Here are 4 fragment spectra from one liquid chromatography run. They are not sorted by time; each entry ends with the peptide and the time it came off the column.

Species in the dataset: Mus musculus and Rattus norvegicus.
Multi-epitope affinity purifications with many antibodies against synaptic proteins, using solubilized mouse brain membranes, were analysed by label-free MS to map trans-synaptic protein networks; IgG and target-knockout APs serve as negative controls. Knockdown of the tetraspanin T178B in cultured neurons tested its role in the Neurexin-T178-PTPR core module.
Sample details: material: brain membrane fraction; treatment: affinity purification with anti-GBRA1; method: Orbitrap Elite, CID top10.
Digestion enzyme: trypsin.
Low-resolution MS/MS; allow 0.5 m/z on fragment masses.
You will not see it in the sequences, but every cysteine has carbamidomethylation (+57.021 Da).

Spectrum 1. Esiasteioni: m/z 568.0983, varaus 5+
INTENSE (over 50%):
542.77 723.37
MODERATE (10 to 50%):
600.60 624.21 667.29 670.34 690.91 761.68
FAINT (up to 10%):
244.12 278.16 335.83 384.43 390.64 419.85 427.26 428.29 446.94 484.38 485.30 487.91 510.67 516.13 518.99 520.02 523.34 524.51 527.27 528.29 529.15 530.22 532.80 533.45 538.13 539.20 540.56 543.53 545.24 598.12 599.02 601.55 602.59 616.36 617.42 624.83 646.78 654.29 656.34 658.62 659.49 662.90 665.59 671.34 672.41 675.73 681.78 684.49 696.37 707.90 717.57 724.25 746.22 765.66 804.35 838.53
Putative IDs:
1. RGGGVGADPAEALRPACPPDYTLALRR | confident, 99%
Peak identities:
723.37 y19+++
667.29 y17+++
670.34 b8
624.21 y16+++
761.68 y20+++
690.91 y18+++
600.60 y15+++
671.34 b8 isotope
384.43 b9++
419.85 b10++
335.83 b8++
Recorded at 52.8 min

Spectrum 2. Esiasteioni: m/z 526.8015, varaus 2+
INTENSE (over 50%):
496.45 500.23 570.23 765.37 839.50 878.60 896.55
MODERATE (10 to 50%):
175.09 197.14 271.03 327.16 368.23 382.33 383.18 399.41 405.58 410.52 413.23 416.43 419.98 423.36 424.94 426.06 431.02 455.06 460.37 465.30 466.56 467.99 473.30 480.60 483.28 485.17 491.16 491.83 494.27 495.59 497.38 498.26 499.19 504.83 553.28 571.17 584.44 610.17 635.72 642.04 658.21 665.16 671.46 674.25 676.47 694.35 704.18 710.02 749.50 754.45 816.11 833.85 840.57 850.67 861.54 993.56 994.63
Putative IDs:
1. RGPATPGGALR | confident, 99%
Peak identities:
570.23 y6
896.55 y10
839.50 y9
878.60 b10
765.37 b9
465.30 b5-H2O
571.17 y6 isotope
197.14 b2-NH3
483.28 b5
861.54 b10-NH3
473.30 y5
694.35 b8
175.09 y1
671.46 y7
382.33 b4
553.28 y6-NH3
840.57 y9 isotope
Recorded at 22.3 min

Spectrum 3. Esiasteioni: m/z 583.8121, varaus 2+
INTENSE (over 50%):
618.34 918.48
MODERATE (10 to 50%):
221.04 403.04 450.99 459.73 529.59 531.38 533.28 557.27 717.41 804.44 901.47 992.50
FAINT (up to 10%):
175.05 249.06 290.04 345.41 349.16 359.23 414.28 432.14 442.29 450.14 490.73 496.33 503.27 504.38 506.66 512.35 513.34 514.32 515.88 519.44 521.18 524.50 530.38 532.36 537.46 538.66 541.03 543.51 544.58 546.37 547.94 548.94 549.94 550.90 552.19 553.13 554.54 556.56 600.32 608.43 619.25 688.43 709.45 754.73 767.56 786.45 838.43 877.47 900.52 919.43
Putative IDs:
1. TFNSVSKIDR | confident, 99%
Peak identities:
618.34 y5
918.48 y8
459.73 y8++
804.44 y7
717.41 y6
221.04 a2
533.28 y9++
403.04 y7++ or y3
531.38 y4
450.99 y8-H2O++
992.50 b9
901.47 y8-NH3
249.06 b2
513.34 y4-H2O
432.14 b4-H2O
290.04 y2
175.05 y1
450.14 b4
919.43 y8 isotope
600.32 y5-H2O
877.47 b8
900.52 y8-H2O
786.45 y7-H2O
359.23 y6++
Recorded at 28.2 min

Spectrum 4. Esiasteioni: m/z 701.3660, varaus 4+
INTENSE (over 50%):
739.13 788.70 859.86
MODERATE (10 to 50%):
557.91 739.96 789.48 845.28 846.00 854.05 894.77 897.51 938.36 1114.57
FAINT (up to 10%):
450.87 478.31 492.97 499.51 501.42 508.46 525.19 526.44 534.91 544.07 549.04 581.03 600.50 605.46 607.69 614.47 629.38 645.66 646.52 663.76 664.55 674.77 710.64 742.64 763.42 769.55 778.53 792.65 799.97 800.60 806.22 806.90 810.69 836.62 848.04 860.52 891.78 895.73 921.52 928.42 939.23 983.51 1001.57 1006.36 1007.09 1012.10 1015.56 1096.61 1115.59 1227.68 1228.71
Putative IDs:
1. LLCEHQFSVIVGELQKEFQEQLK | confident, 99%
Peak identities:
739.13 y12++
859.86 y21+++
788.70 y13++
845.28 y14++
897.51 y22+++
894.77 y15++
557.91 b9++
938.36 y16++
1114.57 b9
645.66 y5
1115.59 b9 isotope
792.65 y6
1227.68 b10
710.64 y11++
921.52 y7
1015.56 b8
1228.71 b10 isotope
Recorded at 79.6 min